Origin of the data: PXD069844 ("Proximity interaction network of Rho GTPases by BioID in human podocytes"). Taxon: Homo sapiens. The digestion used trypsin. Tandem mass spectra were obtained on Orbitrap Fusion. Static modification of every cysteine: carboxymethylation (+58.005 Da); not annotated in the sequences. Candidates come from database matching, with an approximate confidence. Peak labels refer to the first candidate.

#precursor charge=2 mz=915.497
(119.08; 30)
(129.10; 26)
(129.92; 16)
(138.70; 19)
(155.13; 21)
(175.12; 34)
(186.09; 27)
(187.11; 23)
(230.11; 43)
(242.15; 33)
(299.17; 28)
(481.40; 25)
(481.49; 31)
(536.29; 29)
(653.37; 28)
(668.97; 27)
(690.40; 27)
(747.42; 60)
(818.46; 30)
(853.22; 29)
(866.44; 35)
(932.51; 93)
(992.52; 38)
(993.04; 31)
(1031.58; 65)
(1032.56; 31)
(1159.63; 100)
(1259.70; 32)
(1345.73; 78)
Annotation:
  175.12 y1
  690.40 y6
  747.42 y7
  818.46 y8
  932.51 y9
  1031.58 y10
  1159.63 y11
  1345.73 y13
  242.15 b2
  299.17 b3
  653.37 b7-H2O
  186.09 internal-QG
  187.11 internal-SV
ID: LQGSVSVQVNAGPLAYAR
Match probability: 99%
Elemental formula: C80H132N24O25
Share of listed intensity explained: 57%
Backbone bonds with an ion: 10 of 17
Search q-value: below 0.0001
Species: Homo sapiens
Neutral mass: 1828.979 Da
Residues the ladder does not order: L1-Q2, S4-V5, S6-V7, P13-A17